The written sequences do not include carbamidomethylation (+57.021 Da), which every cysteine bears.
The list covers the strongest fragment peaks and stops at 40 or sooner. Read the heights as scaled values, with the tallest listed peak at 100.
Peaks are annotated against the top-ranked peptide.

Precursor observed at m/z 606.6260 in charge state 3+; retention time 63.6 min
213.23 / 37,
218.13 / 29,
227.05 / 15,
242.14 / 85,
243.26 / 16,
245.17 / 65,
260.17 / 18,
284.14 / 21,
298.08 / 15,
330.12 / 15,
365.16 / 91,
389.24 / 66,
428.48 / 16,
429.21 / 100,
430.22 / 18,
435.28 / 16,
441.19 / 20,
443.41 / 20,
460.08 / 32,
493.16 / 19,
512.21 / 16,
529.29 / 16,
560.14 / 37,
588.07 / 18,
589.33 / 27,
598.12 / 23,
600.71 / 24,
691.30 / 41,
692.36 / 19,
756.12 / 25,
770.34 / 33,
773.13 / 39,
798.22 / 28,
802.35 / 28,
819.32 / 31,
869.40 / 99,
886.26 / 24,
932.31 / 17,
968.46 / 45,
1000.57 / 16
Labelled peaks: 429.21 y5 | 560.14 y6 | 691.30 y7 | 819.32 y8 | 932.31 y9 | 588.07 y11++ | 529.29 b5 | 773.13 b7 | 886.26 b8 | 512.21 b5-NH3 | 756.12 b7-NH3 | 600.71 p-H2O+++ | 430.22 y5 isotope | 692.36 y7 isotope
Candidate peptides:
#1 NM[Oxidation]GPLDELLQMMPGAGK (99%)
Calculated monoisotopic mass: 1816.8522 Da
Matched intensity: 32%
Cleavages seen: 8 of 16
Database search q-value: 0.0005
Taxon: Bacillus subtilis
Measured neutral mass: 1816.856 Da
Order not shown by the fragments: N1-L5, P13-K17

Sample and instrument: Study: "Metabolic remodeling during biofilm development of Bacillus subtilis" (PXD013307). Sample: Bacillus subtilis subsp. subtilis NCIB 3610 = ATCC 6051 = DSM 10. Peptides were generated by digestion with trypsin. These are HCD spectra. MS2 resolution: low (0.5 m/z tolerance).